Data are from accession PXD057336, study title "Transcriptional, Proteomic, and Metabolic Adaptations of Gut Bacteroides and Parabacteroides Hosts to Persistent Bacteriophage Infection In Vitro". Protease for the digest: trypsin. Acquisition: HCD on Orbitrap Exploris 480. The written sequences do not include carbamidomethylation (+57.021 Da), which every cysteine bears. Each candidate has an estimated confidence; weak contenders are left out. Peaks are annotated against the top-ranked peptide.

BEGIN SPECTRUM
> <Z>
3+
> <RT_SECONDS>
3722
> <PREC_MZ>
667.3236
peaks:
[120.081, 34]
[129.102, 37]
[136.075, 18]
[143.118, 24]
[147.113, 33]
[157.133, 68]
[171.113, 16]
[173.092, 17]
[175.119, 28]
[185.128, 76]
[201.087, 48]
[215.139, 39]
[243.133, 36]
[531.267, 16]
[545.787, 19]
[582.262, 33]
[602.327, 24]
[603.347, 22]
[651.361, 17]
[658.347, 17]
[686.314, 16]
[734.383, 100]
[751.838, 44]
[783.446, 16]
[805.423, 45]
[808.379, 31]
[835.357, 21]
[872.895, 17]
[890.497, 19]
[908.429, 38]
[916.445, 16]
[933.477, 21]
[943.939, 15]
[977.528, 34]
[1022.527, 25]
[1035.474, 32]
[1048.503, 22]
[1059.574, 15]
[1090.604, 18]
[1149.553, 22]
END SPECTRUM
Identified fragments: y1 +R at 175.119; y6 at 651.361; y12 2+ at 686.314; y13 2+ +M at 751.838; y14 2+ +I at 808.379; y15 2+ +E at 872.895; y16 2+ +A at 908.429; y17 2+ +A at 943.939; b2 +LA at 185.128; a2 at 157.133; Y immonium at 136.075
Match: LAAEIMDAYNEQGGAYKR, very likely
Elemental formula: C86H134N24O29S
Calculated mass: 1998.9469 Da
Bonds covered: 8 of 17
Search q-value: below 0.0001
Protein: Small ribosomal subunit protein uS7 (rpsG, A0A3E4IQH7)
Protein positions: 122-139
Taxon: Bacteroides intestinalis
Order taken from the database: D7-Q12, G13-K17
Apparently also in the isolation window: ALTDQAPADYIR/2 at m/z 667.34, with y6 at 734.383; y7 at 805.423; y8 at 933.477; y9 at 1048.503; y10 at 1149.553